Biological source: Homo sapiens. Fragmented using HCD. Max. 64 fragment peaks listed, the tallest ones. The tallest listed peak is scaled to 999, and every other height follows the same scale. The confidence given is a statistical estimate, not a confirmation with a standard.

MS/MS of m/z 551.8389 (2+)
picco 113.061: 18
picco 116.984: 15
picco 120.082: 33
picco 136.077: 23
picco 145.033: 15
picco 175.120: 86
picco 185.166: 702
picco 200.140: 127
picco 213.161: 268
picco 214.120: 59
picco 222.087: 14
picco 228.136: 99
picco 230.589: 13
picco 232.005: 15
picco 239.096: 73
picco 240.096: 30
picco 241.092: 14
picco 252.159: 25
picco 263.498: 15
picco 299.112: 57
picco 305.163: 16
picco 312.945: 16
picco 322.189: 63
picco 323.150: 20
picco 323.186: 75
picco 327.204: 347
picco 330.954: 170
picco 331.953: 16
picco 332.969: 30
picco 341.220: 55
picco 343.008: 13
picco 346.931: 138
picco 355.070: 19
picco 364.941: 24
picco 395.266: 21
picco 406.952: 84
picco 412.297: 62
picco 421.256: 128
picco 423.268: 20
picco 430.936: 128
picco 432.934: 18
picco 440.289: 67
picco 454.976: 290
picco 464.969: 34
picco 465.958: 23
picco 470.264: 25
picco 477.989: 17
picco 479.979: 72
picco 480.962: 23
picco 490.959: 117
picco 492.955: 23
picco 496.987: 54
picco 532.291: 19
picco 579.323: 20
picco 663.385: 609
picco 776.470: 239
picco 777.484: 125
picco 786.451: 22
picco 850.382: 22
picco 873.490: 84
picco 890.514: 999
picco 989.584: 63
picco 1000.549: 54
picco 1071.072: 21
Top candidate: LVNLIEVFR, 70%; alternatively LVNLLEVFR, 25%
Observed mass: 1101.663 Da
Fragment matches, assuming the first: 120.08: imm. F, 175.12: y1+, 185.17: a2+, 200.14: internal NL-CO, 213.16: b2+, 214.12: internal VN, 228.14: internal NL, 305.16: y2-NH3+, 322.19: y2+, 327.20: b3+, 341.22: internal NLI, 412.30: a4+, 421.26: y3+, 440.29: b4+, 470.26: internal NLIE, 532.29: y4-H2O+, 663.39: y5+, 776.47: y6+, 873.49: y7-NH3+, 890.51: y7+, 989.58: y8+